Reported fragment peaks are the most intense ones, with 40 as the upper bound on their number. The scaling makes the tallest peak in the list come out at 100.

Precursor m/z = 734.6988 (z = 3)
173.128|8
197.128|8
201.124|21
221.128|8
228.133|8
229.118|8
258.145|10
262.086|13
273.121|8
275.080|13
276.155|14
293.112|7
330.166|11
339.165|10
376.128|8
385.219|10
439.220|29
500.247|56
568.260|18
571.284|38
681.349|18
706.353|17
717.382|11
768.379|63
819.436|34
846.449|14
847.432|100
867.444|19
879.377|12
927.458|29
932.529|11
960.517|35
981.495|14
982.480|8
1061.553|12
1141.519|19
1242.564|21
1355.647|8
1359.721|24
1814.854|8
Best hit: Q(deam)VRDAYILTC(cam)NVSLEYEK, 95%
Modified residues: deamidation on Q1 and carbamidomethylation on C10
Calculated mass: 2201.0674 Da
Error: +3.2 ppm
Explained intensity: 77%
Cleavages seen: 14 of 17
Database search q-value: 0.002
Observed mass: 2201.075 Da
Ions assigned:
173.128|8 <unknown>
197.128|8 <unknown>
201.124|21 <a2>
221.128|8 <unknown>
228.133|8 <unknown>
229.118|8 <b2>
258.145|10 <y2-H2O>
262.086|13 <internal TC(cam)>
273.121|8 <unknown>
275.080|13 <internal C(cam)N>
276.155|14 <y2>
293.112|7 <internal EY>
330.166|11 <internal SLE>
339.165|10 <unknown>
376.128|8 <internal TC(cam)N>
385.219|10 <b3>
439.220|29 <y3>
500.247|56 <b4>
568.260|18 <y4>
571.284|38 <b5>
681.349|18 <y5>
706.353|17 <unknown>
717.382|11 <unknown>
768.379|63 <y6>
819.436|34 <a7>
846.449|14 <unknown>
847.432|100 <b7>
867.444|19 <y7>
879.377|12 <unknown>
927.458|29 <unknown>
932.529|11 <unknown>
960.517|35 <b8>
981.495|14 <y8>
982.480|8 <unknown>
1061.553|12 <b9>
1141.519|19 <y9>
1242.564|21 <y10>
1355.647|8 <y11>
1359.721|24 <unknown>
1814.854|8 <unknown>

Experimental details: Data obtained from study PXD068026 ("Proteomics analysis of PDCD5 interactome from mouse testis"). This sample is of Mus musculus origin. Conditions of this sample: material: testis; genotype: wild type; extract: PDCD5 immunoprecipitate. The enzyme used for digestion was trypsin. The measurements were made on Q Exactive Plus. Fragment peaks have been charge-reduced to 1+ wherever their charge could be determined.